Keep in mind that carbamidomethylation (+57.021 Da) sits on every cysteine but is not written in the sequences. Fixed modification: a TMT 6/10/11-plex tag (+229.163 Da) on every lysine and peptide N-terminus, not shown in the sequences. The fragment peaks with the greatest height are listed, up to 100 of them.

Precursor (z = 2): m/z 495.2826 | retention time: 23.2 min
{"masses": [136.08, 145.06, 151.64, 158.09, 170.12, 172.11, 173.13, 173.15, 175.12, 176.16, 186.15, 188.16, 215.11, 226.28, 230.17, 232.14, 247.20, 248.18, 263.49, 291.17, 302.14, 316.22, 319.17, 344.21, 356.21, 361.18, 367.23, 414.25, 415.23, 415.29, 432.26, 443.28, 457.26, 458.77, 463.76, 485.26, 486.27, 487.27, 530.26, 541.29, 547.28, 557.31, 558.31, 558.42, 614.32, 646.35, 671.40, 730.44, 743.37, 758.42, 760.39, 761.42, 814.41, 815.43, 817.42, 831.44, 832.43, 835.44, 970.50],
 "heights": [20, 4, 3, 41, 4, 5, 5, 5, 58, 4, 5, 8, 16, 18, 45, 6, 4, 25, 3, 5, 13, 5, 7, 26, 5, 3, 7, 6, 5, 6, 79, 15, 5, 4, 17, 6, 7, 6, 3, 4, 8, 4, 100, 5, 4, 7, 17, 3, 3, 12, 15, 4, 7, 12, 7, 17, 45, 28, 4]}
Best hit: NVDLSGR
Conf.: 99%
Modified residues: only the fixed ones | Formula: C38[13C]4H73N12[15N]O14 | Error: +0.2 ppm | Intensity explained: 59% | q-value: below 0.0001 | Protein match: Nibrin (NBN, O60934) | Location: 209-215 | Species: Homo sapiens | Measured neutral mass: 988.551 Da
What each peak is:
175.12	y(1)
232.14	y(2)
319.17	y(3)
432.26	y(4)
547.28	y(5)
646.35	y(6)
344.21	b(1)
443.28	b(2)
558.31	b(3)
671.40	b(4)
758.42	b(5)
158.09	y(1)-NH3
215.11	y(2)-NH3
302.14	y(3)-NH3
414.25	y(4)-H2O
415.23	y(4)-NH3
530.26	y(5)-NH3
316.22	a(1)
415.29	a(2)
145.06	int. SG
230.17	tag ion

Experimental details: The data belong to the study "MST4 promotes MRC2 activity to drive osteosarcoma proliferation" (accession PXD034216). The sample was taken from Homo sapiens. The sample: strain: SaOS-2; material: osteosarcoma cells; tmt mix: MST4 overexpression and empty vector control, three replicates each. Proteins were subjected to digestion with trypsin. Mass spectrometer: Orbitrap Fusion. Fragmentation method: HCD.